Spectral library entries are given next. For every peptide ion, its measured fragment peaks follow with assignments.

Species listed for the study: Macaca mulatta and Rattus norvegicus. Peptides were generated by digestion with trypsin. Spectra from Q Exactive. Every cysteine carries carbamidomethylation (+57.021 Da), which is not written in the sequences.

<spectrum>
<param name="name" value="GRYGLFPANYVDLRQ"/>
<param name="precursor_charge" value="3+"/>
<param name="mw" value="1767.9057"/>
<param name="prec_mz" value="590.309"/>
<mass_to_charge>129.1015 136.0609 136.0750 141.1013 147.1129 175.1180 258.1432 283.1382 333.6863 382.2168 410.0227 416.2610 474.9149 504.7757 519.3008 531.2882 547.2903 630.3555 666.3674 694.3606 793.4115 907.4578 976.4857</mass_to_charge>
<rel>84 50 52 13 13 15 12 17 14 13 16 86 15 15 13 75 22 56 48 100 17 51 20</rel>
<assignment>"" "" "immonium Y" "" "" "" "" "int PAN" "" "" "" "y3" "" "" "a5" "y4" "b5" "y5" "a6" "b6" "y6" "y7" "b9"</assignment>
</spectrum>
Confidence in the match: firm